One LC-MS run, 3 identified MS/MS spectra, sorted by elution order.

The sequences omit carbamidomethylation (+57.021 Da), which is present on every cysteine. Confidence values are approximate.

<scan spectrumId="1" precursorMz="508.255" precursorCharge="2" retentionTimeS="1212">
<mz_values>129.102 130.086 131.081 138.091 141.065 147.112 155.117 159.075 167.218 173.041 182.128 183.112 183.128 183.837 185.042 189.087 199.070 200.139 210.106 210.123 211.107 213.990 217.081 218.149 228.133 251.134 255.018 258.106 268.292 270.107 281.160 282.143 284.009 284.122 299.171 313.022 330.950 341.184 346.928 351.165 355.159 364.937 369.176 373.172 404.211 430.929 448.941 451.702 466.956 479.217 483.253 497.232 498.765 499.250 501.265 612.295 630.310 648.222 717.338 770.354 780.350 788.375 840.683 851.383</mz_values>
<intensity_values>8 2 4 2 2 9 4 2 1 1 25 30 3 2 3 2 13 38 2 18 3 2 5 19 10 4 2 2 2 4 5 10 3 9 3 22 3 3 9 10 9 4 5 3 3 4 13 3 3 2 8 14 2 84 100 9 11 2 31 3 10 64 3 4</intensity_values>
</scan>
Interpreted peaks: y_1-H2O 129.10; y_1-NH3 130.09; int(AS-CO) 131.08; int(AS-H2O) 141.07; y_1 147.11; int(AS) 159.08; int(SE-CO) 189.09; int(SE-H2O) 199.07; a_2 200.14; b_2-H2O 210.12; b_2-NH3 211.11; int(SE) 217.08; y_2 218.15; b_2 228.13; y_5++ 251.13; int(GEA) 258.11; b_3-H2O 281.16; b_3-NH3 282.14; int(EPG) 284.12; b_3 299.17; int(PGEA) 355.16; b_4-NH3 369.18; y_4 404.21; y_5-H2O 483.25; b_5-H2O 497.23; precursor-H2O++ 499.25; y_5 501.27; b_6 612.30; y_6 630.31; y_7 717.34; b_8-H2O 780.35; y_8 788.38; b_9-H2O 851.38
First choice: QVASEPGEAK
How sure: 0.99
Lower-ranked matches: none close

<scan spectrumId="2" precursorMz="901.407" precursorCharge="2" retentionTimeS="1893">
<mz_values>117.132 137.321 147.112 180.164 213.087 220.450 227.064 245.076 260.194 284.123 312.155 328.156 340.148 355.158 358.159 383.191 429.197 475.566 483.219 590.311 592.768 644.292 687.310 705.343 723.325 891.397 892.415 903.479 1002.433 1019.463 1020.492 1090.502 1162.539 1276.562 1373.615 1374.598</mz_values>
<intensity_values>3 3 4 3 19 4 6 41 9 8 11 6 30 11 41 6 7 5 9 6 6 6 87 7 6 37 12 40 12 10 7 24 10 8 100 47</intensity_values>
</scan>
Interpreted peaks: y_1 147.11; int(PD) 213.09; b_2-H2O 227.06; b_2 245.08; y_2 260.19; int(APD) 284.12; b_3-H2O 340.15; int(APDA) 355.16; b_3 358.16; b_4 429.20; int(PDAAQ) 483.22; y_5 590.31; y_13++ 687.31; y_6 705.34; y_8 891.40; y_9-NH3 1002.43; y_9 1019.46; y_10 1090.50; y_12 1276.56; y_13 1373.62
First choice: EDLAPDAAQGEDNSEIK
How sure: 0.99
Lower-ranked matches: none close

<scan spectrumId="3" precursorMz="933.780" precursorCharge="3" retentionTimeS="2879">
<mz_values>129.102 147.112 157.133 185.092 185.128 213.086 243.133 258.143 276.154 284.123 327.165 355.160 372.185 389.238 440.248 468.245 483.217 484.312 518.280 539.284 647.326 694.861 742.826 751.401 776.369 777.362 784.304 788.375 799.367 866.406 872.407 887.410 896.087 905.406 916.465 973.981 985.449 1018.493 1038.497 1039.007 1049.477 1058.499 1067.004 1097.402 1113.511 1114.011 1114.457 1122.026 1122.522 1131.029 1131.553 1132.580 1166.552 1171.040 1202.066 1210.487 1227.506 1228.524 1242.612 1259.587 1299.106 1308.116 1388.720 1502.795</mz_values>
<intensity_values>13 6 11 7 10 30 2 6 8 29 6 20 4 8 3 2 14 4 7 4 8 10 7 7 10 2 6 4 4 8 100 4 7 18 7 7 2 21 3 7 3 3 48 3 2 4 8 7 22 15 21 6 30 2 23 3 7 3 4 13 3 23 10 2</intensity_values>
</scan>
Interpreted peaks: y_1-H2O 129.10; y_1 147.11; a_2 157.13; int(PD-CO) 185.09; b_2 185.13; int(PD) 213.09; int(EI) 243.13; y_2-H2O 258.14; y_2 276.15; int(APD) 284.12; int(APDA) 355.16; y_3 389.24; a_5 440.25; b_5 468.25; int(PDAAQ) 483.22; int(IKEL) 484.31; y_4 518.28; b_6 539.28; y_5 647.33; y_11++ 694.86; y_12++ 751.40; y_6 776.37; y_23+++ 872.41; y_7-H2O 887.41; y_24+++ 896.09; y_7 905.41; y_15++ 916.47; y_16++ 973.98; y_8 1018.49; y_17++ 1038.50; y_17++ M+1 1039.01; y_18-NH3++ 1058.50; y_18++ 1067.00; y_19-H2O++ 1122.03; y_19-NH3++ 1122.52; y_19++ 1131.03; y_20++ 1166.55; y_21++ 1202.07; y_10-H2O 1242.61; y_22++ 1259.59; y_23-H2O++ 1299.11; y_23++ 1308.12; y_11 1388.72
First choice: LAPDAAQGEDNSEIKELLEEEEIEK
How sure: 0.99
Lower-ranked matches: none close

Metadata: Derived from Homo sapiens. These are HCD spectra.